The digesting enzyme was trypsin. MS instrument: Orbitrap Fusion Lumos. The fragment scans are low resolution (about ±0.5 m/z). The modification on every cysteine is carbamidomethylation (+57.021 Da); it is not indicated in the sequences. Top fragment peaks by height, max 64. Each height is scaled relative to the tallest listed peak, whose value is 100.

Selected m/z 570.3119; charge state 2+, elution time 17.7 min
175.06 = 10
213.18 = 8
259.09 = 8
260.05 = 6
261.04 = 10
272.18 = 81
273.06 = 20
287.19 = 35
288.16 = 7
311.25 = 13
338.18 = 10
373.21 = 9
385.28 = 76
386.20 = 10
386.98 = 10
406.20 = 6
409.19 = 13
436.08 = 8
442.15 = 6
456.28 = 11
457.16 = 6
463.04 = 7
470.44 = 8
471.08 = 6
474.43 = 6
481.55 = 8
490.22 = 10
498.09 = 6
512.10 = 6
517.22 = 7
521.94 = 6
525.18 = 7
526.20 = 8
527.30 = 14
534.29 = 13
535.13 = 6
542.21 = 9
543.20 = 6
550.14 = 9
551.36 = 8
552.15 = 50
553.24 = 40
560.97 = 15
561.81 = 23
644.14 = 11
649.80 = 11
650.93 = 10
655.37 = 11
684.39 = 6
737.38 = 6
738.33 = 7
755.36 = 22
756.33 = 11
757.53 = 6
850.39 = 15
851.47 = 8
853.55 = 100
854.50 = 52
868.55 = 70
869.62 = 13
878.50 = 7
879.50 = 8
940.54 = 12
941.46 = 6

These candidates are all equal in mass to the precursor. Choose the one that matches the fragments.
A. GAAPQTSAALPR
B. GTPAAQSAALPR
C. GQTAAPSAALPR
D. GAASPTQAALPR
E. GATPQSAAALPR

D.

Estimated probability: 0.99
Explained peaks: 175.06 y1, 259.09 a4, 272.18 y2, 287.19 b4, 385.28 y3, 386.20 y3 isotope, 456.28 y4, 527.30 y5, 655.37 y6, 684.39 b8, 737.38 b9-H2O, 755.36 b9, 756.33 b9 isotope, 850.39 b10-H2O, 853.55 y8, 854.50 y8 isotope, 868.55 b10, 869.62 b10 isotope, 940.54 y9, 941.46 y9 isotope